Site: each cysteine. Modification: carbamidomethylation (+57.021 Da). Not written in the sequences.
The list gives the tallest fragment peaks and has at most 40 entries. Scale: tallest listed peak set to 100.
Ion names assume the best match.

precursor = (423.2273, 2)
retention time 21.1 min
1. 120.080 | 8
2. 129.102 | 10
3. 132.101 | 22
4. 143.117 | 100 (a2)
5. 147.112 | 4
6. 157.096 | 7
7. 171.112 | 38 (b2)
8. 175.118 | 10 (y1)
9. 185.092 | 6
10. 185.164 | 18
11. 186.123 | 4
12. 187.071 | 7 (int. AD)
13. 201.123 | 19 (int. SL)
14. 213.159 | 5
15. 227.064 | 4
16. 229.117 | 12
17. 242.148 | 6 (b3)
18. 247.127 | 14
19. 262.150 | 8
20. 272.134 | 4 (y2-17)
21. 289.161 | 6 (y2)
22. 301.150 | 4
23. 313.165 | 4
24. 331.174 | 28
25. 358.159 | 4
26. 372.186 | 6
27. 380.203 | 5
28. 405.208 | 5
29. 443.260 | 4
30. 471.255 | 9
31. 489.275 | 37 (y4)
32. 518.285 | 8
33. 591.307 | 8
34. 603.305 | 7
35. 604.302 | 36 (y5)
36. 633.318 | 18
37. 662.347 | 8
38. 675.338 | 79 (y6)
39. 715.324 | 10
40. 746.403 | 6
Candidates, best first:
#1 GLADSLNR - 0.99
Theoretical neutral mass: 844.4403 Da
Precursor error: -0.3 ppm
Explained intensity: 57%
Bonds covered: 5 of 7
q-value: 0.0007
Taxon: Caenorhabditis elegans

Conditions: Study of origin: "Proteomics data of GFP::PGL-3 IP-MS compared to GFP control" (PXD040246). organism=Caenorhabditis elegans. Recorded for this sample: material: embryos; treatment: heat stress (26 °C); extract: GFP-Trap immunoprecipitation. Digestion enzyme: trypsin. Instrument used: Orbitrap Exploris 480. Fragmentation used: HCD.